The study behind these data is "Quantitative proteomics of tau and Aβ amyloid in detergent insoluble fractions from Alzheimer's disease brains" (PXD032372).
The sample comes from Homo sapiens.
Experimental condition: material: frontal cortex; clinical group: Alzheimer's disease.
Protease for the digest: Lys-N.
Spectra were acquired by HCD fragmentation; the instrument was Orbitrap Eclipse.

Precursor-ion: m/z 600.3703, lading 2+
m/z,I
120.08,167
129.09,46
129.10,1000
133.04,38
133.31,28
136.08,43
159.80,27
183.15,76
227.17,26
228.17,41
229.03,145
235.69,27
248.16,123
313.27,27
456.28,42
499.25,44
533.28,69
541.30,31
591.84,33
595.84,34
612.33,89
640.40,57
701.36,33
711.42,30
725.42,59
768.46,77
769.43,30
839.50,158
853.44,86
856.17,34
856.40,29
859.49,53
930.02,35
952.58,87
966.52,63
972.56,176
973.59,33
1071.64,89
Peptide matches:
1. KVLDALQAIKT (0.99)
Molecular formula: C54H98N14O16
Monoisotopic mass: 1198.7285 Da
Precursor mass error: -2.1 ppm
Bond coverage: 8 of 10
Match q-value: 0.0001
From protein: Carbonic anhydrase 1 (CA1, P00915)
Organism: Homo sapiens
Precursor neutral mass: 1198.726 Da
Residues the ladder does not order: A5-L6, K10-T11
Peak labels: 248.16 is y2 +KT; 859.49 is y8; 972.56 is y9 +L; 1071.64 is y10 +V; 228.17 is b2 +KV; 456.28 is b4 +LD; 640.40 is b6 +AL; 768.46 is b7 +Q; 839.50 is b8 +A; 952.58 is b9 +I; 313.27 is a3